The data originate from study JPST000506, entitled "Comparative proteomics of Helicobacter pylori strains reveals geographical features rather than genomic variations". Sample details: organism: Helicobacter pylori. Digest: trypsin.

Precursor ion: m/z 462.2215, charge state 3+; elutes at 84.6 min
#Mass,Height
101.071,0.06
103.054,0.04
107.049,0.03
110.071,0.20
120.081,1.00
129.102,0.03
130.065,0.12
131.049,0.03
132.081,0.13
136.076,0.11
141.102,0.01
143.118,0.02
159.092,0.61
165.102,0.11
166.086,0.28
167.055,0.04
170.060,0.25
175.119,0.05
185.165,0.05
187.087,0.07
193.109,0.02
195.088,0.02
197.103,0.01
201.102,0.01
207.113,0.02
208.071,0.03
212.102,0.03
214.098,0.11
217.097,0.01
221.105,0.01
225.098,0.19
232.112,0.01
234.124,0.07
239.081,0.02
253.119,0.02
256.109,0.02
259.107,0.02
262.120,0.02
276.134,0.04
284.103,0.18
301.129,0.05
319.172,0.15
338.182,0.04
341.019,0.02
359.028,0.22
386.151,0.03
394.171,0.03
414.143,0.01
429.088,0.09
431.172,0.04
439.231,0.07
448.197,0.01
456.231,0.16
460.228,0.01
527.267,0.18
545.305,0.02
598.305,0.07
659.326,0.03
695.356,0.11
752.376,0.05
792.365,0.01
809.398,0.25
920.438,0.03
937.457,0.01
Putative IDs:
1. WNFQGGPAAHGSR - 99%
Modified residues: none; Elemental formula: C61H85N21O17; Theoretical neutral mass: 1383.6432 Da; Error: -0.4 ppm; Share of listed intensity explained: 59%; Backbone bonds with an ion: 10 of 12; Protein: Large ribosomal subunit protein uL3 (rplC, P56031); Protein positions: 112-124; Taxon: Helicobacter pylori; Observed mass: 1383.643 Da
Annotated peaks: y1 +R at 175.119; y3 +GS at 319.172; y4 +H at 456.231; y5 +A at 527.267; y6 +A at 598.305; y7 +P at 695.356; y8 +G at 752.376; y9 +G at 809.398; y10 +Q at 937.457; b2 +WN at 301.129; b3 +F at 448.197; y9-17 at 792.365; y10-17 at 920.438; y10-18^2 at 460.228; b2-17 at 284.103; b3-17 at 431.172; internal HG at 195.088; internal GGP at 212.102; internal NF-28 at 234.124; internal NF at 262.120; internal FQ at 276.134; imm Q at 101.071; imm H at 110.071; imm F at 120.081; imm W at 159.092